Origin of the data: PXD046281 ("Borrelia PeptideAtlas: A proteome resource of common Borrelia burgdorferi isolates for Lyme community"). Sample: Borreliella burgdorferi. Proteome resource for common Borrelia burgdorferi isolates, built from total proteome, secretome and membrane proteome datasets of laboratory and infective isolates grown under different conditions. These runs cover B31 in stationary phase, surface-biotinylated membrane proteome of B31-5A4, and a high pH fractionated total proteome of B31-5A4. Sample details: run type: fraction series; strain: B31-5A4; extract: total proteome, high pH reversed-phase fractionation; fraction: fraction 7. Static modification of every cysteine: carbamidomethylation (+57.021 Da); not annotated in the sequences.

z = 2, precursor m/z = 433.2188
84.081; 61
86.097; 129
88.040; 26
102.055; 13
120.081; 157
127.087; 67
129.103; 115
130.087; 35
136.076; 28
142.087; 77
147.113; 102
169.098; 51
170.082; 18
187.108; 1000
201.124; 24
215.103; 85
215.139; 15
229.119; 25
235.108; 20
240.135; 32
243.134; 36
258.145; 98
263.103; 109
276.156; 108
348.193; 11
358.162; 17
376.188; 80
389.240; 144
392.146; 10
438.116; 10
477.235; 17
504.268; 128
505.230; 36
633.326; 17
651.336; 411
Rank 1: N(+0.98)VFLN(+0.98)EK (confidence 0.98)
Modifications: deamidation on N1 and deamidation on N5; Elemental formula: C39H60N8O14; Theoretical neutral mass: 864.4229 Da; Precursor mass error: +0.2 ppm; Order not fixed by the main ion series: N1-V2, L4-N5
Ions assigned: imm. K-NH3 at 84.08, imm. L/I at 86.10, a1 at 88.04, imm. E at 102.06, imm. F at 120.08, y1-H2O at 129.10, y1-NH3 at 130.09, y1 at 147.11, a2 at 187.11, internal LN(+0.98)-CO at 201.12, b2 at 215.10, internal LN(+0.98) at 229.12, y2-H2O at 258.15, y2 at 276.16, internal LN(+0.98)E at 358.16, internal FLN(+0.98) at 376.19, y4 at 504.27, internal FLN(+0.98)E at 505.23, y5-H2O at 633.33, y5 at 651.34